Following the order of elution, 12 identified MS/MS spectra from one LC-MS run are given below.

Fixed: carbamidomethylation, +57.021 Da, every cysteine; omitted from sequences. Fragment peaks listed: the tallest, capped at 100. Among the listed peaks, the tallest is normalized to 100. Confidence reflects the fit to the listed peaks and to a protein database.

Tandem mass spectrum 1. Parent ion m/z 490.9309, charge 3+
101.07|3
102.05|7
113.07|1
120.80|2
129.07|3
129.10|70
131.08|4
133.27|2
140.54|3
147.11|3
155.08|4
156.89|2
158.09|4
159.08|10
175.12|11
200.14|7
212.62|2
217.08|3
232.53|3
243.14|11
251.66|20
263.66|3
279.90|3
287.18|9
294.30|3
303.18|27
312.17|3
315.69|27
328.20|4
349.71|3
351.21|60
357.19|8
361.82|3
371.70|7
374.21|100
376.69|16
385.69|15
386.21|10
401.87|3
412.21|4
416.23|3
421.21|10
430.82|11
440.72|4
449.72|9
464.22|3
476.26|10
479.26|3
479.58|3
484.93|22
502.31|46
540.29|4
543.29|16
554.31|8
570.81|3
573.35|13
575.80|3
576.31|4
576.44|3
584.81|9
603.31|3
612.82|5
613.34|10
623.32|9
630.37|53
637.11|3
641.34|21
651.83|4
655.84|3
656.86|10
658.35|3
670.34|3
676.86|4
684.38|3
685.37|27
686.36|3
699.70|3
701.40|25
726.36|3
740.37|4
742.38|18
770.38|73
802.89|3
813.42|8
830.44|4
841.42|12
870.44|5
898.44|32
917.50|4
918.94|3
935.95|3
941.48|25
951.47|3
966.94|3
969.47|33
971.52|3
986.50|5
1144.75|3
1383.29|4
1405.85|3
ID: TGARPASEAGAKAGAR - 0.99
Calculated mass: 1469.7699 Da
Precursor error: +0.7 ppm
Order not shown by the fragments: A3-R4, P5-A6, G14-A15
Fragment assignments:
101.07: int(GA-CO)
102.05: immonium E
129.07: int(GA)
131.08: a_2
158.09: y_1-NH3
159.08: b_2
175.12: y_1
200.14: int(AK)
217.08: int(SE)
243.14: y_5-NH3^2
251.66: y_5^2
287.18: y_6^2
303.18: y_3
312.17: b_7-H2O^2
315.69: y_7^2
328.20: int(AGAK)
351.21: y_8^2
357.19: y_4-NH3
374.21: y_4
376.69: b_8-H2O^2
385.69: b_8^2
386.21: b_4
412.21: b_9-H2O^2
421.21: b_9^2
440.72: b_10-H2O^2
449.72: b_10^2
484.93: parent-H2O^3
502.31: y_5
540.29: b_12-H2O^2
543.29: y_12^2
554.31: b_6
573.35: y_6
575.80: b_13-H2O^2
576.31: b_13-H2O^2 M+1
584.81: b_13^2
612.82: y_13-NH3^2
613.34: y_7-NH3
623.32: b_7-H2O
630.37: y_7
641.34: b_7
656.86: y_14^2
676.86: y_15-NH3^2
684.38: y_8-NH3
685.37: y_15^2
701.40: y_8
742.38: a_8
770.38: b_8
813.42: y_9-NH3
830.44: y_9
841.42: b_9
870.44: a_10
898.44: b_10
941.48: a_11
951.47: b_11-H2O
969.47: b_11

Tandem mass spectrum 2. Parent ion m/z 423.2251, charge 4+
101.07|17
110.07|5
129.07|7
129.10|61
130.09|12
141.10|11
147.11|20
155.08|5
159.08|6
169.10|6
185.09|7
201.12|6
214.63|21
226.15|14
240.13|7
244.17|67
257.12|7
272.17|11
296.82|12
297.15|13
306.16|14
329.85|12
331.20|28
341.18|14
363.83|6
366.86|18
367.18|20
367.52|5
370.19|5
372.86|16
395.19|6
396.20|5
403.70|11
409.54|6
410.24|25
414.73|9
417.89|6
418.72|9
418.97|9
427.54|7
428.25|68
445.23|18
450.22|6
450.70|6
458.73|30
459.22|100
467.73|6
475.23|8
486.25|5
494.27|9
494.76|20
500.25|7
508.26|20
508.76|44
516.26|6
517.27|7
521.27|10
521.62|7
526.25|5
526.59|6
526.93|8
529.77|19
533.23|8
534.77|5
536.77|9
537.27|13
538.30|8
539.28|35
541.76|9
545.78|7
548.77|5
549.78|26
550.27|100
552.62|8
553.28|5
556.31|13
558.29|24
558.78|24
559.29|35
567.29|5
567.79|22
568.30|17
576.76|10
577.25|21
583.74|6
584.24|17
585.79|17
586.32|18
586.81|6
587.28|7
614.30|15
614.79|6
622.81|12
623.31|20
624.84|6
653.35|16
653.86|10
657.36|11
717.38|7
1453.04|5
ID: QGAQGHRAQVTQPSPK - 0.99
Calculated mass: 1688.8707 Da
Precursor error: +0.4 ppm
Order not shown by the fragments: Q1-A3, H6-A8
Fragment assignments:
101.07: a_1
110.07: immonium H
129.07: int(GA)
129.10: y_1-H2O
130.09: y_1-NH3
147.11: y_1
185.09: int(PS)
201.12: int(VT)
214.63: y_4^2
226.15: y_2-H2O
244.17: y_2
257.12: b_3
331.20: y_3
395.19: b_8-NH3^2
403.70: b_8^2
418.72: parent-H2O^4
418.97: parent-NH3^4
428.25: y_4
458.73: b_9-H2O^2
459.22: b_9-NH3^2
467.73: b_9^2
508.26: b_10-H2O^2
508.76: b_10-NH3^2
517.27: b_10^2
538.30: y_5-H2O
539.28: y_5-NH3
556.31: y_5
558.78: b_11-H2O^2
567.79: b_11^2
622.81: b_12-H2O^2
623.31: b_12-NH3^2
624.84: y_11^2
653.35: y_12^2
657.36: y_6
717.38: y_13^2

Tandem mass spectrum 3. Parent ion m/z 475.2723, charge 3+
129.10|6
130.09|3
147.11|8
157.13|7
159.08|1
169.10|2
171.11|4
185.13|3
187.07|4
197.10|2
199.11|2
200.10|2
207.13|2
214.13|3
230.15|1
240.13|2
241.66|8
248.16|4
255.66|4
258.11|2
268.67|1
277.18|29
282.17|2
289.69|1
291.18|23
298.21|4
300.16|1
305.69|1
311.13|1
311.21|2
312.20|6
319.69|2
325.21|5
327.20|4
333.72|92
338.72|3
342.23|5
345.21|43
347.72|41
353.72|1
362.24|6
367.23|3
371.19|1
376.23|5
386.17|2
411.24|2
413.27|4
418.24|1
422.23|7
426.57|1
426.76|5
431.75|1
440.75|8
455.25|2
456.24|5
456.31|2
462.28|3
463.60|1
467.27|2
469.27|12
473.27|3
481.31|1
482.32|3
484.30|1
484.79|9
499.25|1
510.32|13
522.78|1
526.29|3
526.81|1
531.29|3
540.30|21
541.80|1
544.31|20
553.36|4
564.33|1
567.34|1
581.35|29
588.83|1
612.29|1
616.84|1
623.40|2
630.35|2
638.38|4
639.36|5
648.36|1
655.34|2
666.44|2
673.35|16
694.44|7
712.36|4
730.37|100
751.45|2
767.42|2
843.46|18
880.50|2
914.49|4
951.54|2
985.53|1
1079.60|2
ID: GRKPAALGEAQPTK - 0.99
Calculated mass: 1422.7943 Da
Precursor error: +0.5 ppm
Order not shown by the fragments: G1-R2
Fragment assignments:
129.10: y_1-H2O
130.09: y_1-NH3
147.11: y_1
157.13: int(AL-CO)
159.08: int(GE-CO)
169.10: int(PA)
171.11: int(LG)
185.13: int(AL)
187.07: int(GE)
197.10: b_2-NH3
199.11: int(PT)
200.10: int(AQ)
214.13: b_2
230.15: y_2-H2O
240.13: int(PAA)
248.16: y_2
255.66: b_5^2
258.11: int(GEA)
282.17: b_6-H2O^2
291.18: b_6^2
300.16: int(LGE)
327.20: y_3-H2O
338.72: b_7-H2O^2
342.23: b_3
345.21: y_3
347.72: b_7^2
367.23: b_8-H2O^2
371.19: int(ALGE)
376.23: b_8^2
386.17: int(GEAQ)
422.23: y_8^2
431.75: b_9-H2O^2
440.75: b_9^2
456.24: y_4-NH3
467.27: b_10-H2O^2
469.27: parent-H2O^3
473.27: y_4
482.32: a_5
510.32: b_5
531.29: b_11-H2O^2
540.30: b_11^2
541.80: y_11^2
544.31: y_5
553.36: a_6
564.33: b_6-NH3
581.35: b_6
588.83: b_12^2
630.35: b_13-H2O^2
639.36: b_13^2
655.34: y_6-H2O
666.44: a_7
673.35: y_6
694.44: b_7
712.36: y_7-H2O
730.37: y_7
751.45: b_8
843.46: y_8
880.50: b_9
914.49: y_9
951.54: b_10
985.53: y_10
1079.60: b_11

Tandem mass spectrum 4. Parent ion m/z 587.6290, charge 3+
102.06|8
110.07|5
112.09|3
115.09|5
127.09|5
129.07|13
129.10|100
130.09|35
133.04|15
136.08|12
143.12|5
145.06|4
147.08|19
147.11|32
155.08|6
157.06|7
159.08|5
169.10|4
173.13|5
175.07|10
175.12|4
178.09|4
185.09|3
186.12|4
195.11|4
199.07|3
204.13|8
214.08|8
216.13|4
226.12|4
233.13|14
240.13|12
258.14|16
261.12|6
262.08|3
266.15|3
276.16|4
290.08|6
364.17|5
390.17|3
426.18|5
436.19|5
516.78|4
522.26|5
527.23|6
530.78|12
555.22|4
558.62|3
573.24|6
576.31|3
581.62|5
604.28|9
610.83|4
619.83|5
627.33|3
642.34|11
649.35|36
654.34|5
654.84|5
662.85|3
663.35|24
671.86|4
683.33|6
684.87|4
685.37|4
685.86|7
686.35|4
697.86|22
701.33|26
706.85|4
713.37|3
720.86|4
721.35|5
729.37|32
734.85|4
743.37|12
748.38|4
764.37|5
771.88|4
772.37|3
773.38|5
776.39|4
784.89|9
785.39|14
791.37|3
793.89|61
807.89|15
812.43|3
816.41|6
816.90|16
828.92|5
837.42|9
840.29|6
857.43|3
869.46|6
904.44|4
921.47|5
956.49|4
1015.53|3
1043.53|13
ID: SSGSTRNTLRPPACEK - 0.99
Calculated mass: 1759.8635 Da
Precursor error: +0.9 ppm
Order not shown by the fragments: G3-T8, P12-A13
Fragment assignments:
102.06: immonium E
112.09: immonium R-NH3
129.10: y_1-H2O
130.09: y_1-NH3
133.04: immonium C(cam)
145.06: int(SG)
147.08: a_2
147.11: y_1
157.06: b_2-H2O
169.10: int(PA)
175.07: b_2
195.11: int(PP)
214.08: b_3-H2O
258.14: y_2-H2O
262.08: int(CE-CO)
266.15: int(PPA)
276.16: y_2
290.08: int(CE)
426.18: int(PPAC)
436.19: y_3
522.26: b_10-NH3^2
530.78: b_10^2
555.22: int(PPACE)
558.62: y_15^3
581.62: parent-H2O^3
604.28: y_5
654.34: b_13-H2O^2
654.84: b_13-NH3^2
662.85: y_11-NH3^2
663.35: b_13^2
683.33: y_6-H2O
701.33: y_6
713.37: y_12-NH3^2
734.85: b_14-NH3^2
743.37: b_14^2
785.39: y_14-NH3^2
791.37: b_8
807.89: b_15^2
837.42: y_15^2
857.43: y_7
904.44: b_9
1043.53: b_10-NH3

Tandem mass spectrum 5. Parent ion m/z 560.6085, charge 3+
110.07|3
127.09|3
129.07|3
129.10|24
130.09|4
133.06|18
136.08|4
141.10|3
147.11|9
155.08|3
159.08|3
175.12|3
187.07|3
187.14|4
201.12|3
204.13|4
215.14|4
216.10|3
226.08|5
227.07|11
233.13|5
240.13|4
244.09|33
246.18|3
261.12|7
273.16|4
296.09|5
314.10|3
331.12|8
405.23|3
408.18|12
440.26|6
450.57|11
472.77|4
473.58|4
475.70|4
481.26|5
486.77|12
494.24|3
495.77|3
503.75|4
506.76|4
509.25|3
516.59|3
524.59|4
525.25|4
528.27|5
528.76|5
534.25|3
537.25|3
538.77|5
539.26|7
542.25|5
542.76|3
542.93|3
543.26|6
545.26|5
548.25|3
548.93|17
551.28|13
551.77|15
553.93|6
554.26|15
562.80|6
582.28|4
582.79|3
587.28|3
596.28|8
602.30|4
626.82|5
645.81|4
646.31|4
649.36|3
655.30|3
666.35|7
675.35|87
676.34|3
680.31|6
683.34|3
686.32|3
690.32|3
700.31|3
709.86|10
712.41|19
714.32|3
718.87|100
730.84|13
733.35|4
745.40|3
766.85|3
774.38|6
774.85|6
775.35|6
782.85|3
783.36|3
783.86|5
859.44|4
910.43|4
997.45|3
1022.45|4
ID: DQSPQARVDQDGHVK - 0.99
Calculated mass: 1678.8023 Da
Precursor error: +0.8 ppm
Order not shown by the fragments: D1-Q2, A6-D9, Q10-D11, G12-H13
Fragment assignments:
110.07: immonium H
129.10: y_1-H2O
130.09: y_1-NH3
147.11: y_1
216.10: a_2
226.08: b_2-H2O
227.07: b_2-NH3
244.09: b_2
246.18: y_2
314.10: b_3-NH3
331.12: b_3
440.26: y_4
450.57: y_12^3
554.26: b_10-H2O^2
562.80: y_10^2
626.82: y_11^2
666.35: y_12-H2O^2
675.35: y_12^2
683.34: y_6
709.86: y_13-H2O^2
718.87: y_13^2
774.38: y_14-NH3^2

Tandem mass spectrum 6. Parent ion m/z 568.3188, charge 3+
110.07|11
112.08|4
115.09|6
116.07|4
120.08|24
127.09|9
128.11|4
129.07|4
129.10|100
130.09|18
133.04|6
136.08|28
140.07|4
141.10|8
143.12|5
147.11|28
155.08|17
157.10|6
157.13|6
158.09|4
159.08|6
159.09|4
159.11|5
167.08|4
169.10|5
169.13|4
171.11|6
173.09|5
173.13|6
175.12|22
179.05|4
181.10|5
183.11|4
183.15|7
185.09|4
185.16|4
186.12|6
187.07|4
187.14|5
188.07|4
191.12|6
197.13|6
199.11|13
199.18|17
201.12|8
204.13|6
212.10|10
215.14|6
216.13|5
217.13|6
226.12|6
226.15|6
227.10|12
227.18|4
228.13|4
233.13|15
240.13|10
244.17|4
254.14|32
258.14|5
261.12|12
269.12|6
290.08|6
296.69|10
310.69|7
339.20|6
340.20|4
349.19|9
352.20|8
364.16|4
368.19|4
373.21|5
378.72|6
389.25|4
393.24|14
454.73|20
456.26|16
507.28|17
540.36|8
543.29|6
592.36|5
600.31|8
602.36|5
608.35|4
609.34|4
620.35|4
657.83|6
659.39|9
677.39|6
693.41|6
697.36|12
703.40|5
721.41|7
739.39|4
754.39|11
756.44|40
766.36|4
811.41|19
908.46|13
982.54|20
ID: RVHNLTPEPGNVTIR - 0.99
Calculated mass: 1701.9275 Da
Precursor error: +4.2 ppm
Order not shown by the fragments: R1-H3, P7-E8, N11-V12, T13-I14
Fragment assignments:
110.07: immonium H
120.08: b_2-NH3^2
158.09: y_1-NH3
175.12: y_1
186.12: y_3-H2O^2
254.14: b_4^2
269.12: int(PGN)
310.69: b_5^2
352.20: b_6-H2O^2
368.19: int(PGNV)
378.72: y_7^2
389.25: y_3
393.24: b_3
507.28: b_4
602.36: y_5
659.39: y_6
693.41: a_6
703.40: b_6-H2O
721.41: b_6
756.44: y_7
982.54: y_9

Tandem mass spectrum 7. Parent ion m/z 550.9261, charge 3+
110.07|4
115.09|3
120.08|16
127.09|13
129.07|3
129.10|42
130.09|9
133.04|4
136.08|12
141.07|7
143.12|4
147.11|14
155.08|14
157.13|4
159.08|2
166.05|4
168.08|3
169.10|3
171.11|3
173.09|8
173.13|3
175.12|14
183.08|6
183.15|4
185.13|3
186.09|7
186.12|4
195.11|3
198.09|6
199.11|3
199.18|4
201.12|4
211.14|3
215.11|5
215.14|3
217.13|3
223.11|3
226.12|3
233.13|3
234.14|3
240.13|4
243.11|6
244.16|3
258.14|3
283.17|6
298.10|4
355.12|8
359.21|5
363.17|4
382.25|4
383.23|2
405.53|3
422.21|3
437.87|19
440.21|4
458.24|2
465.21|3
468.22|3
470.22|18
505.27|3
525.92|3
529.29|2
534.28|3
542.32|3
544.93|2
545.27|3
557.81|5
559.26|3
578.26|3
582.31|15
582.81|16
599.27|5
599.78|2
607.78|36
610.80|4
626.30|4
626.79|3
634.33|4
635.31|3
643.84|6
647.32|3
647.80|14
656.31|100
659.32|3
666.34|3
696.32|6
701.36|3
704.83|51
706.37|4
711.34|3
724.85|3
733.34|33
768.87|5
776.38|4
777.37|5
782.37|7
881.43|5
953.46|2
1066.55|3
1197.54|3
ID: GGAGPPPCACRTFFR - 0.99
Calculated mass: 1649.7555 Da
Precursor error: +0.6 ppm
Order not shown by the fragments: C8-F14
Fragment assignments:
120.08: immonium F
127.09: int(GP-CO)
129.07: int(GA)
133.04: immonium C(cam)
155.08: int(GP)
168.08: b_3-H2O
175.12: y_1
186.09: b_3
195.11: int(PP)
215.11: a_4
226.12: int(AGP)
243.11: b_4
559.26: y_8^2
599.27: y_9-NH3^2
607.78: y_9^2
647.80: y_10-NH3^2
656.31: y_10^2
696.32: y_11-NH3^2
704.83: y_11^2
733.34: y_12^2
768.87: y_13^2
1197.54: y_9-NH3

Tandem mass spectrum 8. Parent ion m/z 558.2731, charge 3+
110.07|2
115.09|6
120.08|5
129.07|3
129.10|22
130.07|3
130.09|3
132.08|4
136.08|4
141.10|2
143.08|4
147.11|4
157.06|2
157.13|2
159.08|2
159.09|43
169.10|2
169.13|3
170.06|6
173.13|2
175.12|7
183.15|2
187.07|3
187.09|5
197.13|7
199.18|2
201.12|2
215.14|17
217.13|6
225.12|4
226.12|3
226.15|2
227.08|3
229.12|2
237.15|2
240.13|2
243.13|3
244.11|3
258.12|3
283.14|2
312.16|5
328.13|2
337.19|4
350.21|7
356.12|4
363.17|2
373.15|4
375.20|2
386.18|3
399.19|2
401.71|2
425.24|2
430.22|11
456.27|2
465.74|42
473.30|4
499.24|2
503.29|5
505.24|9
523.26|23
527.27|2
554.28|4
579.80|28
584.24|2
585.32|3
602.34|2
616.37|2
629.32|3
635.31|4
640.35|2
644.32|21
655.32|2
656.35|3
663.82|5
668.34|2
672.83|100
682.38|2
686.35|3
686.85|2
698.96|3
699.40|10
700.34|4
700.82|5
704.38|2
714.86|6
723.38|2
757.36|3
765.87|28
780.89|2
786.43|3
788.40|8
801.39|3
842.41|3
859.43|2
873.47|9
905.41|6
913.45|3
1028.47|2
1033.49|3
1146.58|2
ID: AAWGELDAGEAEARAR - 0.99
Calculated mass: 1671.7965 Da
Precursor error: +0.6 ppm
Order not shown by the fragments: A13-A15
Fragment assignments:
115.09: a_2
129.07: int(AG)
143.08: b_2
159.08: int(GE-CO)
159.09: immonium W
175.12: y_1
187.07: int(GE)
201.12: int(LD-CO)
215.14: int(EL-CO)
225.12: int(EL-H2O)
229.12: int(LD)
237.15: y_4^2
243.13: int(EL)
258.12: int(AW)
337.19: y_6^2
373.15: int(WGE)
386.18: b_4
401.71: y_7^2
430.22: y_8^2
456.27: y_4-NH3
465.74: y_9^2
473.30: y_4
523.26: y_10^2
579.80: y_11^2
585.32: y_5-NH3
602.34: y_5
635.31: y_12-H2O^2
644.32: y_12^2
656.35: y_6-NH3
663.82: y_13-H2O^2
672.83: y_13^2
757.36: y_14-NH3^2
765.87: y_14^2
801.39: y_15^2
842.41: y_8-NH3
913.45: y_9-NH3
1028.47: y_10-NH3

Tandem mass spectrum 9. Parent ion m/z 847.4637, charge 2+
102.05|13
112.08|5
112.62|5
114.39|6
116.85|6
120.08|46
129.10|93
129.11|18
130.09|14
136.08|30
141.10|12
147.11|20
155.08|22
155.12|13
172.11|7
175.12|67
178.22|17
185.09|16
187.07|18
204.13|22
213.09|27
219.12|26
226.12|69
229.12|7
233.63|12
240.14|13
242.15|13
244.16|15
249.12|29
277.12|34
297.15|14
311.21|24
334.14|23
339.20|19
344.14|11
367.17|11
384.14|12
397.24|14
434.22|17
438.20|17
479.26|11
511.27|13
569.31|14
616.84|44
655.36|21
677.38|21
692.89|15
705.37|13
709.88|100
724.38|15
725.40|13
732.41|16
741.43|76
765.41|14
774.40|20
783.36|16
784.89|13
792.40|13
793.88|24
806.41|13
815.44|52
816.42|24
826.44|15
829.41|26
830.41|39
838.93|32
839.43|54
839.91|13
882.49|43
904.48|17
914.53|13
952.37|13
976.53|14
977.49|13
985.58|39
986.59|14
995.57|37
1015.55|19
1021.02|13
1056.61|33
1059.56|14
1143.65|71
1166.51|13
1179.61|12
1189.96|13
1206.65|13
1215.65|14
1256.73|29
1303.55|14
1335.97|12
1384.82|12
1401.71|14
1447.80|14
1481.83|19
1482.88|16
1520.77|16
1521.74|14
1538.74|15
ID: PDPGALSAAQLEQLRK - 0.99
Calculated mass: 1692.9159 Da
Precursor error: -1.8 ppm
Order not shown by the fragments: P1-D2, Q10-R15
Fragment assignments:
102.05: immonium E
129.10: y_1-H2O
129.11: immonium R
130.09: y_1-NH3
147.11: y_1
185.09: a_2
213.09: b_2
226.12: int(PGA)
242.15: int(GAL)
339.20: int(PGAL)
367.17: b_4
438.20: b_5
692.89: y_13^2
732.41: y_14-H2O^2
741.43: y_14^2
765.41: b_15-H2O^2
914.53: y_7
985.58: y_8
1056.61: y_9
1143.65: y_10
1256.73: y_11
1384.82: y_13
1481.83: y_14

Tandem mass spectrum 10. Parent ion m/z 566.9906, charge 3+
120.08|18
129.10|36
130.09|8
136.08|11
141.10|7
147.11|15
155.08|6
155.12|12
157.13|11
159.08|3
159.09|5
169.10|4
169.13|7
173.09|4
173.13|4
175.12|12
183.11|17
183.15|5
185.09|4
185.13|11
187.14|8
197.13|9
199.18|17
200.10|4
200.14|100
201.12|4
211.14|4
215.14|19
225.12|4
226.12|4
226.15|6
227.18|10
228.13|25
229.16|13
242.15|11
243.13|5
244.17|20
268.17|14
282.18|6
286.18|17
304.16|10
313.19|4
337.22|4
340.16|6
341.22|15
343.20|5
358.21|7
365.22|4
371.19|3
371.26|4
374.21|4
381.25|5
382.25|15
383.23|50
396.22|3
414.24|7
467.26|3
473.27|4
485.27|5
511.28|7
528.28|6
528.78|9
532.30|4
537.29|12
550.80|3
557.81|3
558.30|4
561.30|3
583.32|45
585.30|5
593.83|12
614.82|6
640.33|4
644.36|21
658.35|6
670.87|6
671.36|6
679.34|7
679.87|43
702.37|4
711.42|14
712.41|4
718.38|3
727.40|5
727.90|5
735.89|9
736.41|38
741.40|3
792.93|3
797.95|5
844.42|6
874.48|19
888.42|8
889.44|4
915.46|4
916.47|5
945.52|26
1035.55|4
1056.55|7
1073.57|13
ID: NLLATLQAYKPQNPK - 0.99
Calculated mass: 1697.9465 Da
Precursor error: +2.1 ppm
Order not shown by the fragments: N1-L2, P11-Q12
Fragment assignments:
129.10: y_1-H2O
130.09: y_1-NH3
136.08: immonium Y
147.11: y_1
155.08: int(AT-H2O)
157.13: int(LA-CO)
173.09: int(AT)
185.13: int(LA)
187.14: int(TL-CO)
197.13: int(TL-H2O)
199.18: int(LL-CO)
200.10: int(QA)
200.14: a_2
215.14: int(TL)
226.12: int(PQ)
226.15: y_2-H2O
227.18: int(LL)
228.13: b_2
242.15: int(LQ)
244.17: y_2
268.17: int(LAT-H2O)
286.18: int(LAT)
313.19: int(LQA)
341.22: b_3
343.20: int(TLQ)
358.21: y_3
414.24: int(ATLQ)
528.78: y_9-NH3^2
537.29: y_9^2
583.32: y_5
593.83: y_10^2
644.36: y_11^2
670.87: y_12-H2O^2
671.36: y_12-NH3^2
679.87: y_12^2
711.42: y_6
727.90: y_13-NH3^2
736.41: y_13^2
874.48: y_7
945.52: y_8
1056.55: y_9-NH3
1073.57: y_9

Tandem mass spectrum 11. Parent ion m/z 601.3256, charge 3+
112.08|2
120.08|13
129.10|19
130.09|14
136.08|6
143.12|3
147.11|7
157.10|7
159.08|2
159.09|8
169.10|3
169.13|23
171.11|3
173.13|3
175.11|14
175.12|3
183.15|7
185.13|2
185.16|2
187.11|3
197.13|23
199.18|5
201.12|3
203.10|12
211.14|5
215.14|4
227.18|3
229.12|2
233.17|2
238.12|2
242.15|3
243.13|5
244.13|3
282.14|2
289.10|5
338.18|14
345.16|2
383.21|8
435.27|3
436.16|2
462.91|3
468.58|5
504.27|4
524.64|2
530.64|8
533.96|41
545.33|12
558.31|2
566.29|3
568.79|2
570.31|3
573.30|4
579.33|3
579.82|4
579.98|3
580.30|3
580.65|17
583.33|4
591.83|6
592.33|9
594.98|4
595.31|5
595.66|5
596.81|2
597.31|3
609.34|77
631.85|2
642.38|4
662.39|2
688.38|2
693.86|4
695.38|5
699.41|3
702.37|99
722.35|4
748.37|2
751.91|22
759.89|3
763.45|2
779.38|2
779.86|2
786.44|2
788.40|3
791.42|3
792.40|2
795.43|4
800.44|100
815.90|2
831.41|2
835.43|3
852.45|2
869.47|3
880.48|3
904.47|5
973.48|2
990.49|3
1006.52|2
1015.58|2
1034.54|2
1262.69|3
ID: TTPVWPIPRSSLEYR - 0.99
Calculated mass: 1800.9523 Da
Precursor error: +1.5 ppm
Order not shown by the fragments: P6-I7, P8-S11, L12-E13
Fragment assignments:
136.08: immonium Y
159.09: immonium W
169.13: int(PV-CO)
173.13: int(SL-CO)
175.11: a_2
175.12: y_1
183.15: int(PI-CO)
197.13: int(PV)
201.12: int(SL)
203.10: b_2
211.14: int(PI)
215.14: int(LE-CO)
243.13: int(LE)
282.14: b_3-H2O
338.18: y_2
383.21: int(PVW)
504.27: y_8^2
533.96: y_13^3
580.30: y_4
609.34: y_10^2
693.86: y_11-NH3^2
702.37: y_11^2
751.91: y_12^2
795.43: b_7
800.44: y_13^2

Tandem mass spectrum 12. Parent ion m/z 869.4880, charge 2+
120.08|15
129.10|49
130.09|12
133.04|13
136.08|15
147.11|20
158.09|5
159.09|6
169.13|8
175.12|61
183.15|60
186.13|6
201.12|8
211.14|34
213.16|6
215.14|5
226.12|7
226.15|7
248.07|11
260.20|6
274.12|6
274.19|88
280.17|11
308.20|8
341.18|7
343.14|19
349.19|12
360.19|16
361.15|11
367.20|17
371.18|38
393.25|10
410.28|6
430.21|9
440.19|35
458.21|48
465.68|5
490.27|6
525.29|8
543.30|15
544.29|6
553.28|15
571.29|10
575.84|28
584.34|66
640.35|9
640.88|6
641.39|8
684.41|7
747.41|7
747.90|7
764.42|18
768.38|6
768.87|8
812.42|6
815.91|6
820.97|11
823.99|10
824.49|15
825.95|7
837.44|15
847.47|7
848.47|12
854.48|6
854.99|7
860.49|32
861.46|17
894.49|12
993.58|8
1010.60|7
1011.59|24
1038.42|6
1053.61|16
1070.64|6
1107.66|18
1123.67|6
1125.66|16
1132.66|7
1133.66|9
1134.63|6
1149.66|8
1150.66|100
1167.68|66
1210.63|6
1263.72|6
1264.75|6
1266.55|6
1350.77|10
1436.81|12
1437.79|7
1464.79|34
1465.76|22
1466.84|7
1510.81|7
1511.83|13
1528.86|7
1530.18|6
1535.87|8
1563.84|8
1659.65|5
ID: PICSLPPLLTRSEVR - 0.99
Calculated mass: 1736.9607 Da
Precursor error: +0.4 ppm
Order not shown by the fragments: P7-L8, T10-R11, S12-E13
Fragment assignments:
133.04: immonium C(cam)
158.09: y_1-NH3
175.12: y_1
183.15: a_2
201.12: int(SL)
211.14: b_2
215.14: int(LT)
248.07: int(CS)
274.12: int(IC)
274.19: y_2
343.14: int(ICS-H2O)
361.15: int(ICS)
371.18: b_3
430.21: a_4
440.19: b_4-H2O
458.21: b_4
490.27: y_4
543.30: a_5
553.28: b_5-H2O
571.29: b_5
575.84: y_10-NH3^2
584.34: y_10^2
640.88: y_11^2
684.41: y_12^2
747.41: y_6
764.42: y_13^2
820.97: y_14^2
860.49: y_7
1053.61: y_9-NH3
1070.64: y_9
1149.66: y_10-H2O
1150.66: y_10-NH3
1167.68: y_10
1263.72: y_11-NH3
1350.77: y_12-NH3
1464.79: b_13
1510.81: y_13-NH3
1535.87: a_14
1563.84: b_14

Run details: Recorded for this sample: run type: standard. Fragmentation mode: HCD. No biological sample was used; the peptides were synthesised.